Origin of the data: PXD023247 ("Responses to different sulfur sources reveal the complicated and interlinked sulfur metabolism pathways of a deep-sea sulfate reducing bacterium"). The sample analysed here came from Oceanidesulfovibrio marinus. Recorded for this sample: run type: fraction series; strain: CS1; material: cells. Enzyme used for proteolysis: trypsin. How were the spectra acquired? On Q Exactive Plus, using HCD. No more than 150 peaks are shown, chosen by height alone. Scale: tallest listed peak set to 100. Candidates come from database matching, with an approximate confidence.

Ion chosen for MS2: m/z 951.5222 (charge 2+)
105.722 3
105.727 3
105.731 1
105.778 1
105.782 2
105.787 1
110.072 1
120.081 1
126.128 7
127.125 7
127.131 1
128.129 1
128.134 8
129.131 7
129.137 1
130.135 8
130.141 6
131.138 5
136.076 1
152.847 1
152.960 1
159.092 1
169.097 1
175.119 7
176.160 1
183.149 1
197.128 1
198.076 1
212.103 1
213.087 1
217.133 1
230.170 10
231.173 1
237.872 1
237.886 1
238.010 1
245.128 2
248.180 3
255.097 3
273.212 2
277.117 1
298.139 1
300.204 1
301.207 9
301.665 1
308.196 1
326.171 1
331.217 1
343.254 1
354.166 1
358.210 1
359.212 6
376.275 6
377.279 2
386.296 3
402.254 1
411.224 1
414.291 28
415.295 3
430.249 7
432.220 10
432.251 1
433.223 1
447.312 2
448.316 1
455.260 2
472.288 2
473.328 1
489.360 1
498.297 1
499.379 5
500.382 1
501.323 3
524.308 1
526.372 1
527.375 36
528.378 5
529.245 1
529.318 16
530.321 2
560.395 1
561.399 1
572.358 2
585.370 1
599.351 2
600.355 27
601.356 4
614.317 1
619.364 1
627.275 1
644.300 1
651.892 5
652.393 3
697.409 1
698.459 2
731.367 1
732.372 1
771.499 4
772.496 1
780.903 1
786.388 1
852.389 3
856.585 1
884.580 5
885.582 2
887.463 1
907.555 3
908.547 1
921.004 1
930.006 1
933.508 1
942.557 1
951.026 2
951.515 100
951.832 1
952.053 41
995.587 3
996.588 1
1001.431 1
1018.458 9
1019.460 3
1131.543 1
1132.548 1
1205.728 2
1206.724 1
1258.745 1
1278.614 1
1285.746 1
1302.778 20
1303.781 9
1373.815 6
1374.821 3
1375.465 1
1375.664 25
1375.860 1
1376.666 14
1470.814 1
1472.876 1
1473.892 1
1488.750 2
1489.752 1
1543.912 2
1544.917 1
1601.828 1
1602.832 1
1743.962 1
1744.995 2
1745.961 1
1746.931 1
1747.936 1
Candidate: [TMT6plex]-ALIPFLPGGYPDQER, 0.99
Calculated mass: 1901.0250 Da; Intensity explained: 58%; Organism: Oceanidesulfovibrio marinus; Measured neutral mass: 1901.030 Da; Order taken from the database: P7-Y10, P11-D12, Q13-E14
Ions assigned:
y1 +R 175.12
y3 +QE 432.22
y5 +PD 644.30
y9 1018.46
y10 +L 1131.54
y11 +F 1278.61
y12 +P 1375.66
y13 +I 1488.75
y14 +L 1601.83
b1 +[TMT6plex]-A 301.21
b2 +L 414.29
b3 +I 527.38
b5 +PF 771.50
b6 +L 884.58
b10 1258.75
b12 +PD 1470.81
y5-NH3 627.28
y9-NH3 1001.43
a1 273.21
a2 386.30
a3 499.38
a6 856.59
p++ 951.52
internal PGG 212.10
internal PD 213.09
internal PF-CO 217.13
internal PF 245.13
internal IPF 358.21
F immonium 120.08
Y immonium 136.08
cleaved tag 230.17
reporter 126.13
reporter 127.13
reporter 127.13
reporter 128.13
reporter 128.13
reporter 129.13
reporter 129.14
reporter 130.14
reporter 130.14
reporter 131.14
cleaved tag 13C 231.17
b2 13C 415.30
y3 13C 433.22
a3 13C 500.38
b3 13C 528.38
b5 13C 772.50
b6 13C 885.58
y9 13C 1019.46
y10 13C 1132.55
y12 13C 1376.67
y13 13C 1489.75
y14 13C 1602.83
Looks chimeric with: [TMT6plex]-EAVAPPIPAELLPTVR (2+, m/z 951.57): b2 430.25, y4 472.29, b3 529.32, y5 585.37, b4 600.36, b5 697.41, y6 698.46, y9 995.59, y11 1205.73, y12 1302.78, y13 1373.82, y14 1472.88, y15 1543.91